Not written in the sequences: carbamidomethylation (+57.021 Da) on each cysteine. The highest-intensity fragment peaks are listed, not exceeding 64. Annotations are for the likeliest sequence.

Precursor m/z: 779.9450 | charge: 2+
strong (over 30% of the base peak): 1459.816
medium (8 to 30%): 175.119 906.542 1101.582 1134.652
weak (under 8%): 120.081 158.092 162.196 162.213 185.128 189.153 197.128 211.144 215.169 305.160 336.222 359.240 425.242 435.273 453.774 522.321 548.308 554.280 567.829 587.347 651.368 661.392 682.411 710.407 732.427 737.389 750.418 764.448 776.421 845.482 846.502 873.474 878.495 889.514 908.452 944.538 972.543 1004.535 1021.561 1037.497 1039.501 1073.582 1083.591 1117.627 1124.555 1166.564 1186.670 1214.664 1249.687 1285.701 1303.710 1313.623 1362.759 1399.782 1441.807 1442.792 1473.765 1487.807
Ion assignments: 158.092 [y1-NH3], 175.119 [y1], 185.128 [internal IA], 197.128 [b2], 211.144 [internal PL], 359.240 [y3], 425.242 [b4], 453.774 [y7++], 548.308 [internal LDK(me2)Y], 554.280 [internal PLDLD], 567.829 [y9++], 587.347 [y5], 710.407 [internal PLDLDK(me2)], 750.418 [y6], 889.514 [y7-NH3], 906.542 [y7], 972.543 [b8], 1004.535 [y8-NH3], 1021.561 [y8], 1117.627 [y9-NH3], 1134.652 [y9], 1249.687 [y10], 1362.759 [y11], 1441.807 [y12-H2O], 1442.792 [y12-NH3], 1459.816 [y12]
Best match: (me2)-APLDLDK(me2)YVEIAR - 0.90
Modifications: dimethylation on the N-terminus and dimethylation on K7
Molecular formula: C72H119N17O21
Monoisotopic mass: 1557.8766 Da
Error: -0.8 ppm
Backbone bonds with an ion: 10 of 12
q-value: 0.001
Protein: Serine/threonine-protein phosphatase 6 catalytic subunit (Ppp6c, Q9CQR6)
Measured neutral mass: 1557.875 Da

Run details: Source species: Mus musculus. The study asks which neuronal proteins are proteolytically processed during glutamate-induced excitotoxicity, using N-terminomics (TAILS) on cultured mouse cortical neurons. Untreated neurons and neurons treated with 100 µM glutamate, with or without 20 µM calpeptin, for 30 or 240 min were differentially dimethyl-labelled and combined 1:1, in three biological replicates. These runs appear to be fractions of a calpeptin plus glutamate, 240 min, replicate 3 mix. Experimental condition: strain: C57BL/6; material: primary cortical neurons (embryonic, 7 days in vitro); medium: neurobasal medium with B27; extract: N-terminal peptide enrichment (TAILS); fraction: fraction 2. Cleavage enzyme: trypsin. Instrument: LTQ Orbitrap, HCD.